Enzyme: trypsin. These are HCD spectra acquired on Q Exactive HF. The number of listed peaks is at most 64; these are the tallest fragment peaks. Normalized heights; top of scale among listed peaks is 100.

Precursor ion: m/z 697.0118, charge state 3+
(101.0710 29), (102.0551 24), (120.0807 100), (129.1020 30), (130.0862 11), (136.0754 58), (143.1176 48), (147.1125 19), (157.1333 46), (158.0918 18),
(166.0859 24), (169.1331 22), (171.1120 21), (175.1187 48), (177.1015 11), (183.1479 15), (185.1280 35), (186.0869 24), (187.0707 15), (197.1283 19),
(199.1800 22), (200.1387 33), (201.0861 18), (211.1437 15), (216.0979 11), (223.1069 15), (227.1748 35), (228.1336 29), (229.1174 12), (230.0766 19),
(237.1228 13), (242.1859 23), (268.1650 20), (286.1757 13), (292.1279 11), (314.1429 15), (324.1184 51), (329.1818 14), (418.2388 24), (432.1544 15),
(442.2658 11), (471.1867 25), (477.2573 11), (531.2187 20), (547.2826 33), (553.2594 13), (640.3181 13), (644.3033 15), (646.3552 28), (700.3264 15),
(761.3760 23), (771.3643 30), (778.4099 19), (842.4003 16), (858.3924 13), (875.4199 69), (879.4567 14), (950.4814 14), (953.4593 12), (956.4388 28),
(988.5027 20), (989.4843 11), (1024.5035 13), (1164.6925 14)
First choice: ALTYYFDNLINDVESGVR
Probability: 99%
Modified residues: none
Theoretical neutral mass: 2088.0164 Da
Error: -1.3 ppm
Explained intensity: 38%
Bond coverage: 9 of 17
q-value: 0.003
Order not shown by the fragments: A1-L2, Y4-L9, S15-V17
Explained peaks:
(101.0710 29) "?", (102.0551 24) "E immonium", (120.0807 100) "F immonium", (129.1020 30) "?", (130.0862 11) "?", (136.0754 58) "Y immonium", (143.1176 48) "?", (147.1125 19) "?", (157.1333 46) "a2", (158.0918 18) "y1-NH3",
(166.0859 24) "?", (169.1331 22) "?", (171.1120 21) "?", (175.1187 48) "y1", (177.1015 11) "?", (183.1479 15) "?", (185.1280 35) "b2", (186.0869 24) "?", (187.0707 15) "?", (197.1283 19) "?",
(199.1800 22) "?", (200.1387 33) "?", (201.0861 18) "?", (211.1437 15) "?", (216.0979 11) "?", (223.1069 15) "?", (227.1748 35) "?", (228.1336 29) "?", (229.1174 12) "?", (230.0766 19) "?",
(237.1228 13) "?", (242.1859 23) "?", (268.1650 20) "b3-H2O", (286.1757 13) "b3", (292.1279 11) "?", (314.1429 15) "?", (324.1184 51) "?", (329.1818 14) "?", (418.2388 24) "y4", (432.1544 15) "?",
(442.2658 11) "?", (471.1867 25) "?", (477.2573 11) "?", (531.2187 20) "?", (547.2826 33) "y5", (553.2594 13) "?", (640.3181 13) "?", (644.3033 15) "?", (646.3552 28) "y6", (700.3264 15) "?",
(761.3760 23) "y7", (771.3643 30) "?", (778.4099 19) "?", (842.4003 16) "?", (858.3924 13) "y8-NH3", (875.4199 69) "y8", (879.4567 14) "?", (950.4814 14) "?", (953.4593 12) "?", (956.4388 28) "?",
(988.5027 20) "y9", (989.4843 11) "?", (1024.5035 13) "?", (1164.6925 14) "?"